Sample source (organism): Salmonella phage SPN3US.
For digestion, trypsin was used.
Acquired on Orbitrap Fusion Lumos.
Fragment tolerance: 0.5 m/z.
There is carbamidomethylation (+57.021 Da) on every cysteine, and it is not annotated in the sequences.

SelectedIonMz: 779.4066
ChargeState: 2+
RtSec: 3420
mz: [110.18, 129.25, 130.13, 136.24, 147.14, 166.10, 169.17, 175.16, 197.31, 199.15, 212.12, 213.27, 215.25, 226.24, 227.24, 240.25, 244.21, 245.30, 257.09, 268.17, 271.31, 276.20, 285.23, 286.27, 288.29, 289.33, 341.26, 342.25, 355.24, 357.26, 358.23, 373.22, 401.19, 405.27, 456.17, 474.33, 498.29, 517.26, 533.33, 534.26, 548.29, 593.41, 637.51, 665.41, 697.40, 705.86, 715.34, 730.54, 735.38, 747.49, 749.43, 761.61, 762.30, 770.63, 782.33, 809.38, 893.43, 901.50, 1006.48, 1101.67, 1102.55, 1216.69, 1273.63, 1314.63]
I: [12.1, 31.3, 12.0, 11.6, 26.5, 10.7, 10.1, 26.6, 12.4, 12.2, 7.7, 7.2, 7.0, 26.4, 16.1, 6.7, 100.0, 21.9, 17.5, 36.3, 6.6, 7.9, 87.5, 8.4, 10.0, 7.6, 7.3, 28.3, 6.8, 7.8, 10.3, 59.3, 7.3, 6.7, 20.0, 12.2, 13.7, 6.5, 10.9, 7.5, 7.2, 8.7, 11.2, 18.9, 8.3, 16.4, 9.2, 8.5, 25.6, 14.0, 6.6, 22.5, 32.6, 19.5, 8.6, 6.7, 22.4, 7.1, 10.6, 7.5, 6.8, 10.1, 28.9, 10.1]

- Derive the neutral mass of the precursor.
  Using (m/z − 1.00728) × 2, the mass is 1556.799 Da.

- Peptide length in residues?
  Length: 15 residues.

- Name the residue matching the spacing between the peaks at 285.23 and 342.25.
  Difference 57.02, in line with glycine (G) (residue mass 57.02).

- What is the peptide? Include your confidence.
  FHGPIIGAGAYTPEK
Match probability: 95%

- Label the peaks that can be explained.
  285.23 → b2+
373.22 → y3+
129.25 → y1-H2O+
1273.63 → y13+
342.25 → b3+
147.14 → y1+
893.43 → y9+
770.63 → parent-H2O++
665.41 → b6+
257.09 → a2+
705.86 → y14++
747.49 → y7-H2O+
474.33 → y4+
110.18 → immonium H
136.24 → immonium Y
1006.48 → y10+
1216.69 → y12+
593.41 → b12++
276.20 → y2+
1101.67 → y11-H2O+
355.24 → y3-H2O+

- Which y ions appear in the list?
  y1, y2, y3, y4, y9, y10, y12, y13 and y14.

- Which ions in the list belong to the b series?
  b2, b3, b6 and b12.

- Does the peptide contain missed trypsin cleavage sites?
  No missed cleavages.

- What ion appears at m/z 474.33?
  m/z 474.33 corresponds to y4+, i.e. the last 4 residues (TPEK), charge 1+.